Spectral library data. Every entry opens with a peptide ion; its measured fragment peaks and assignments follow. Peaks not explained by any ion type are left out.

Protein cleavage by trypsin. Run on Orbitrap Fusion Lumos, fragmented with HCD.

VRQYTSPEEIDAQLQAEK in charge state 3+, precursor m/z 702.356
147.113 7.0 y(1)
227.103 13.7 PE internal
347.192 23.0 y(3)
356.144 35.1 PEE internal
443.178 32.2 SPEE internal
475.251 25.4 y(4)
545.763 9.0 b(9) 2+
584.258 11.0 PEEID internal
588.334 35.3 y(5)
648.350 19.5 b(5)
685.843 12.5 y(12) 2+
716.392 28.5 y(6)
717.369 25.1 b(6)-H2O
735.377 88.9 b(6)
787.429 35.8 y(7)
902.453 100.0 y(8)
961.467 41.3 b(8)
1015.539 13.5 y(9)
1062.525 9.1 a(9)
1090.518 80.2 b(9)
P(correct): 99%

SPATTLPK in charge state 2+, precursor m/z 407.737
129.102 10.7 y(1)-H2O
130.086 2.4 y(1)-NH3
141.102 4.5 PA-CO internal
147.113 11.1 y(1)
157.097 63.8 a(2)
169.097 9.4 PA internal
185.092 30.6 b(2)
226.155 13.1 y(2)-H2O
238.118 10.1 b(3)-H2O
244.165 85.5 y(2)
256.129 17.3 b(3)
355.215 21.1 y(7)-H2O 2+
357.248 6.4 y(3)
364.220 100.0 y(7) 2+
458.297 10.1 y(4)
559.345 34.6 y(5)
630.381 84.0 y(6)
727.438 5.5 y(7)
P(correct): 99%